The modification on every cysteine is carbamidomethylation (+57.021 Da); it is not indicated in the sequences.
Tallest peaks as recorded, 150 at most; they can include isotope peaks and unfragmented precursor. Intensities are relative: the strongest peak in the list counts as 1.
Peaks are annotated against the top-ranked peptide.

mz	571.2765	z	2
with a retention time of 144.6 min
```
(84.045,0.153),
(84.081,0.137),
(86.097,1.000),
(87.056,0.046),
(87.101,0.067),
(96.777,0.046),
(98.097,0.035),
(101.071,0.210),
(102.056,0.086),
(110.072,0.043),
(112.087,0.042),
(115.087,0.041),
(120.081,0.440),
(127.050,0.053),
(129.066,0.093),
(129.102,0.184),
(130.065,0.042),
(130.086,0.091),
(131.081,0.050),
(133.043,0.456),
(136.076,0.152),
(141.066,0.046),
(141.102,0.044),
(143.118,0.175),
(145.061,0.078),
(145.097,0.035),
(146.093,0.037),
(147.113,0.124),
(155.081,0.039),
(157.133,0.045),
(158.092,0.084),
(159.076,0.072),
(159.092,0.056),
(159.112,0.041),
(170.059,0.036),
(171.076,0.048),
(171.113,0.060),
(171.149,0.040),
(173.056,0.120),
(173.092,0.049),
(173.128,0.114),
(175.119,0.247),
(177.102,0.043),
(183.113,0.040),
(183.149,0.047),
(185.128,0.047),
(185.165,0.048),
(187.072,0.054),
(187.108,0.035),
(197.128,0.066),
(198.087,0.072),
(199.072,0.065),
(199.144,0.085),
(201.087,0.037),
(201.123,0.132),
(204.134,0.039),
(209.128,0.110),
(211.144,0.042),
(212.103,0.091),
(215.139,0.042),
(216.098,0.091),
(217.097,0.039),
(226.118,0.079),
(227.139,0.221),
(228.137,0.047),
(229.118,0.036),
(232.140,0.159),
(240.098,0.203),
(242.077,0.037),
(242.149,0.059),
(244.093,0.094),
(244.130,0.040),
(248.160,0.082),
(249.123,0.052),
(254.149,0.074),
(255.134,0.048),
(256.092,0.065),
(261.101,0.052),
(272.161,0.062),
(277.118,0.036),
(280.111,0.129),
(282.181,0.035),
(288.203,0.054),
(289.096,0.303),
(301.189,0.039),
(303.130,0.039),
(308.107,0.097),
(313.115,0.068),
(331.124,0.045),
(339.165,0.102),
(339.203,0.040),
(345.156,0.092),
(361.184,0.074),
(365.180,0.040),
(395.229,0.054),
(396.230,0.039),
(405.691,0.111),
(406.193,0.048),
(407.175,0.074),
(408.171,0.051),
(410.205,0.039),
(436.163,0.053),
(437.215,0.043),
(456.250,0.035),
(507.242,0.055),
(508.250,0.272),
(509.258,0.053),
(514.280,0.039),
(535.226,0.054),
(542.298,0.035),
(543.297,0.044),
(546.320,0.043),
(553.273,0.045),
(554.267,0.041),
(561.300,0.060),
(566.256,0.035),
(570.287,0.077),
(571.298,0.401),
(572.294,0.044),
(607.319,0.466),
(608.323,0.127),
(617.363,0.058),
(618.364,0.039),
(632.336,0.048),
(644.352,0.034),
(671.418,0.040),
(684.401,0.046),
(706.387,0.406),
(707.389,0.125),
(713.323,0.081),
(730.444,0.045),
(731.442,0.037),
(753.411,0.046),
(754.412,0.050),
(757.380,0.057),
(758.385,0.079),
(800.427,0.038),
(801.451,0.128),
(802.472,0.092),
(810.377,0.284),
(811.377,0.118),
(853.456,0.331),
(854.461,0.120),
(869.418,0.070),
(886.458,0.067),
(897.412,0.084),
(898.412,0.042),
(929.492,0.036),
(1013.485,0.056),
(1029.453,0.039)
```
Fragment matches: y1 +R 175.119 | y2 +G 232.140 | y3 +E 361.184 | y4 +F 508.250 | y5 +V 607.319 | y6 +V 706.387 | y7 +F 853.456 | y8 +C 1013.485 | y8^2+ 507.242 | b2 +GA 129.066 | b3 +C 289.096 | b4 +F 436.163 | b5 +V 535.226 | y1-NH3 158.092 | a2 101.071 | a3 261.101 | a4 408.171 | int. CFV 407.175 | imm(E-H2O) 84.045 | imm(E) 102.056 | imm(R-NH3) 112.087 | imm(F) 120.081 | imm(C(cam)) 133.043 | y4 isotope 509.258 | y5 isotope 608.323 | y6 isotope 707.389 | y7 isotope 854.461
Possible peptides:
1) GACFVVFEGR - 99%
Modified residues: only the fixed ones; Formula: C51H76N14O14S; Theoretical neutral mass: 1140.5386 Da; Mass error: -0.1 ppm; Share of listed intensity explained: 33%; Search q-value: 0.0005; Specificity: one end was not made by the enzyme

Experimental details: Digestion: trypsin. Note that the data were acquired on Q Exactive with HCD fragmentation.